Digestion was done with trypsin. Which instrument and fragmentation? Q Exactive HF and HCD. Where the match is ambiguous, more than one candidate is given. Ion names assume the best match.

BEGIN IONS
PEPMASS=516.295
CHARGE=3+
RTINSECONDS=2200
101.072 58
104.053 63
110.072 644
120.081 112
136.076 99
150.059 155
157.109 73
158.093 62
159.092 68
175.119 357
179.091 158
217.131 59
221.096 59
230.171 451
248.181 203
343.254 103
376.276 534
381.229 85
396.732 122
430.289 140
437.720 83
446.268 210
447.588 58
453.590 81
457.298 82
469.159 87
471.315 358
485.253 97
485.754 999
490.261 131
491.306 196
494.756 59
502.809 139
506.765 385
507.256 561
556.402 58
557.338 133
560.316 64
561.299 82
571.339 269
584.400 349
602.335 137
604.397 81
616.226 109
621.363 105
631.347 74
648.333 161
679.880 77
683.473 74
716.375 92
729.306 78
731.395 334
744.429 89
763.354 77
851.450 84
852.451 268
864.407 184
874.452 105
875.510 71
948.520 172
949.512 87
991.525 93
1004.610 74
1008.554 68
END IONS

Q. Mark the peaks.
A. y1+ +R = 175.119, y4+ +SVE = 490.261, y5+ +A = 561.299, y6+ +S = 648.333, y7+ +D = 763.354, y8+ +T = 864.407, b1+ +[+229.1629]-I = 343.254, b2+ +Q = 471.315, b3+ +I = 584.400, b4+ +V = 683.473, y1-H2O+ = 157.109, y1-NH3+ = 158.093, a3+ = 556.402, imm Q = 101.072, intact tag = 230.171

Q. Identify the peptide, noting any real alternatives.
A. [+229.1629]-IQIVTDSASVER
Reliability: 99%
Could also be: n/a

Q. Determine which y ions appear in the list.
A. y1, y4, y5, y6, y7 and y8.

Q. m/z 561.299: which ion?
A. The identity of the m/z 561.299 peak is y5+: the last 5 residues (ASVER), charge 1+.